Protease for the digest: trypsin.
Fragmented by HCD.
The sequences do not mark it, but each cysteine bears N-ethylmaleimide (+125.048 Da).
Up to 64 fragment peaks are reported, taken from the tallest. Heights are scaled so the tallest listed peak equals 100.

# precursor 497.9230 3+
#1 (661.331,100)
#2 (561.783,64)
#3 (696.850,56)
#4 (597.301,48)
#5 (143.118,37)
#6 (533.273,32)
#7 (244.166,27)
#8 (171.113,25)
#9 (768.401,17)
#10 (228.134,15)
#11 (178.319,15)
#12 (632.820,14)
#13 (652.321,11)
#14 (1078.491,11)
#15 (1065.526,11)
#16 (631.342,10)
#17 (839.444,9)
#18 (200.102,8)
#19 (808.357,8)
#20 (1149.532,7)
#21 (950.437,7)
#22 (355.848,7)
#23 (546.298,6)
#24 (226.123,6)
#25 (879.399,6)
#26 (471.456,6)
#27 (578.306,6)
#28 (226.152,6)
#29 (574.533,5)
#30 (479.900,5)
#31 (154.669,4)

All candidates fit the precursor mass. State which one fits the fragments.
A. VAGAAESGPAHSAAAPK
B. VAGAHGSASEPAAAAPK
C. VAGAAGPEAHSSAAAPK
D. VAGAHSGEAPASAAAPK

C - VAGAAGPEAHSSAAAPK. Matched b and y ions by option: 8 for A, 7 for B, 13 for C and 7 for D.

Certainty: secure, 99%
Ions assigned: y2 = 244.166, y7 = 631.342, y8 = 768.401, y9 = 839.444, y11 = 1065.526, y11++ = 533.273, y12++ = 561.783, y13++ = 597.301, y14++ = 632.820, y15++ = 661.331, y16++ = 696.850, b2 = 171.113, b3 = 228.134, y15-H2O++ = 652.321, a2 = 143.118, internal AGA = 200.102